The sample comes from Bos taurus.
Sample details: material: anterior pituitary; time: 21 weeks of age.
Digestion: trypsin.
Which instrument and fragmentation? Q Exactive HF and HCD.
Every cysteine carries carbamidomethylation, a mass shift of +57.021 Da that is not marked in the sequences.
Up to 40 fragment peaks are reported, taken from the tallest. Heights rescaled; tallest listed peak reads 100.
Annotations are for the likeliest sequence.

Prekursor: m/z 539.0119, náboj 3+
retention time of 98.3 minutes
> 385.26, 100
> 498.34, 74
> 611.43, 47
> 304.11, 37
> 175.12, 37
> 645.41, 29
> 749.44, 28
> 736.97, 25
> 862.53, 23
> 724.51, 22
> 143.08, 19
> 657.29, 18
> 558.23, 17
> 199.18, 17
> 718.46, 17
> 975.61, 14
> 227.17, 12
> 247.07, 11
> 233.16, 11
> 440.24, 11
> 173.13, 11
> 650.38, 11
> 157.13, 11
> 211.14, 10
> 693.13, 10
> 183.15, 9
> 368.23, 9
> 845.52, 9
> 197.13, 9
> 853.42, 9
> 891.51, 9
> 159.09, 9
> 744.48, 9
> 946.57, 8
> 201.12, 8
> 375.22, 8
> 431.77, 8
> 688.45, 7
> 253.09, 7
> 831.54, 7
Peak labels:
* 175.12 = y(1) +R
* 385.26 = y(3) +PL
* 498.34 = y(4) +I
* 611.43 = y(5) +L
* 724.51 = y(6) +L
* 688.45 = y(11)++
* 736.97 = y(12)++ +P
* 143.08 = b(2) +AA
* 891.51 = b(8)
* 368.23 = y(3)-NH3
* 183.15 = int PL-CO
* 199.18 = int LL-CO
* 211.14 = int PL
* 227.17 = int LL
* 440.24 = int PWR
* 650.38 = int PWRPL
* 749.44 = int PWRPLV
* 159.09 = imm W
Proposed sequence: AAPWRPLVLLIPLR
Assignment confidence: 99%
Cleavages seen: 7 of 13 | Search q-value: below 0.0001 | Source protein: Cysteine protease ATG4B (ATG4B, Q6PZ03) | Residues: 216-229 | Protein's organism: Bos taurus | Observed mass: 1614.014 Da | Order taken from the database: W4-V8, P12-L13